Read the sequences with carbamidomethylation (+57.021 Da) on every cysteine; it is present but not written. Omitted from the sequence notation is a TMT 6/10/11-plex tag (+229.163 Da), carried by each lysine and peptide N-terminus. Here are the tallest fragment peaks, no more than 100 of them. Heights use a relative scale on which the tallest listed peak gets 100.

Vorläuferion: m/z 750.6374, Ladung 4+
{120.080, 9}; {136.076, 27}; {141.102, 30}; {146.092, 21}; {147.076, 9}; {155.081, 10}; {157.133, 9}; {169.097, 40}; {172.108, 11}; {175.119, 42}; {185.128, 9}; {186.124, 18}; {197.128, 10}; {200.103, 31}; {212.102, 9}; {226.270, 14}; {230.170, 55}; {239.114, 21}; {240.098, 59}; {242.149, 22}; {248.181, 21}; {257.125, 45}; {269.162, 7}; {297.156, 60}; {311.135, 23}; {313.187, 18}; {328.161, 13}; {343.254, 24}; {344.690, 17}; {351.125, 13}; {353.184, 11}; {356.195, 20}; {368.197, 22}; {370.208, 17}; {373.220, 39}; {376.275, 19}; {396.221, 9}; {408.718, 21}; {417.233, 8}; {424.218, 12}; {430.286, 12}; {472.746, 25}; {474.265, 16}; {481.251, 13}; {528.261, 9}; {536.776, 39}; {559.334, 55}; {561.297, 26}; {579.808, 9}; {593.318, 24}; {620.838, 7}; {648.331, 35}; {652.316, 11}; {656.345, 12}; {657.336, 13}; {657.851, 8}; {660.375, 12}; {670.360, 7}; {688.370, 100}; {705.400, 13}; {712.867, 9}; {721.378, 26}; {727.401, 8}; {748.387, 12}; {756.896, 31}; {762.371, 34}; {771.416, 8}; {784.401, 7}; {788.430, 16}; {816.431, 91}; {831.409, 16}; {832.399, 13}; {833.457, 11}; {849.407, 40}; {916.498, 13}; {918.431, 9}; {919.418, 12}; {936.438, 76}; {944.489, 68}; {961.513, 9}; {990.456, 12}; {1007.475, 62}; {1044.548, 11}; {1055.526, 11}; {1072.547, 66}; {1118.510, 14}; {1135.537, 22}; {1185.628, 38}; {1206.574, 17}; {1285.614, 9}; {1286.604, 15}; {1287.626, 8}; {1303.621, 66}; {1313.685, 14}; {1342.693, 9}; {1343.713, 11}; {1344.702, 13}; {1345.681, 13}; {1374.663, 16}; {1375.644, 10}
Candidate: ISEEQQQLQQALAPAQASSNSSTPTR (confidence 99%)
Modified residues: only the fixed ones
Chemical formula: C121[13C]4H208N37[15N]O47
Theoretical neutral mass: 2998.5159 Da
Precursor mass error: +1.5 ppm
Matched intensity: 66%
Bonds covered: 22 of 25
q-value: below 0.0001
Protein's organism: Homo sapiens
Observed mass: 2998.520 Da
Residues whose order the peaks leave open: Q10-L12, P24-T25
Fragment assignments:
* 175.119 = y1
* 373.220 = y3
* 474.265 = y4
* 561.297 = y5
* 648.331 = y6
* 762.371 = y7
* 849.407 = y8
* 936.438 = y9
* 1007.475 = y10
* 1135.537 = y11
* 1206.574 = y12
* 1303.621 = y13
* 652.316 = y13^2
* 1374.663 = y14
* 1285.614 = y24^2
* 343.254 = b1
* 430.286 = b2
* 559.334 = b3
* 688.370 = b4
* 816.431 = b5
* 944.489 = b6
* 1072.547 = b7
* 1185.628 = b8
* 1313.685 = b9
* 356.195 = y3-17
* 918.431 = y9-18
* 919.418 = y9-17
* 990.456 = y10-17
* 1118.510 = y11-17
* 1286.604 = y13-17
* 670.360 = b4-18
* 1055.526 = b7-17
* 660.375 = a4
* 788.430 = a5
* 916.498 = a6
* 1044.548 = a7
* 141.102 = AP-28 internal
* 157.133 = AL-28 internal
* 169.097 = AP internal
* 172.108 = QA-28 internal
* 185.128 = AL internal
* 200.103 = QA internal
* 242.149 = QL internal
* 257.125 = QQ internal
* 297.156 = PAQ internal
* 313.187 = QAL internal
* 328.161 = QQA internal
* 370.208 = QQL internal
* 230.170 = cleaved tag

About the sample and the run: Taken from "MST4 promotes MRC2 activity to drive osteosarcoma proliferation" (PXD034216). Derived from Homo sapiens. The sample: strain: SaOS-2; material: osteosarcoma cells; tmt mix: MST4 overexpression and empty vector control, three replicates each. Digestion: trypsin. Measured on Orbitrap Fusion (HCD).